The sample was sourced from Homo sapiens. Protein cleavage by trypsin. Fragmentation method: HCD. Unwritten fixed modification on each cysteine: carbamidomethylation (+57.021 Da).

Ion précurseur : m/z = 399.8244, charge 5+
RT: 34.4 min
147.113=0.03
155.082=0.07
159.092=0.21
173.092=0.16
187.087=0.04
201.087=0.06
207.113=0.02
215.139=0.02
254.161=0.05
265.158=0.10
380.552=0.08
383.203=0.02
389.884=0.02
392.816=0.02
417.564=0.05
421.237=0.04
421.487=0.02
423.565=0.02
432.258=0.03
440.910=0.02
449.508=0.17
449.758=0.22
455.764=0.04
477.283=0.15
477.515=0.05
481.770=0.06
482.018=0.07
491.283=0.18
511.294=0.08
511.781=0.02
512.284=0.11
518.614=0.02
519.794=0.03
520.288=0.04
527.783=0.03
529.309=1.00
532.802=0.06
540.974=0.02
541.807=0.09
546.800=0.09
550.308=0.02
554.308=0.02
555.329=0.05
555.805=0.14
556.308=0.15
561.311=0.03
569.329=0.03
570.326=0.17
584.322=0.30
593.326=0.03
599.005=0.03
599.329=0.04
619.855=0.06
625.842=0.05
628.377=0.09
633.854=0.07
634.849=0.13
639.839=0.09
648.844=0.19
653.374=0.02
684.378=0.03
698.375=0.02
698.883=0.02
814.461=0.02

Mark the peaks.
mz,ion
147.113,y_1+
159.092,immonium W
173.092,a_2+
201.087,b_2+
254.161,internal RP
265.158,y_4++
383.203,internal PRE
432.258,y_3+
511.294,y_4-H2O+
512.284,y_4-NH3+
529.309,y_4+
546.800,b_10-H2O++
555.805,b_10++
556.308,b_10++ iso1
561.311,y_14+++
599.005,y_15+++
628.377,y_5+
633.854,y_10++
684.378,y_11++
814.461,y_6+

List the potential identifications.
AELARSTRPQAWVPREK (prob. 0.99)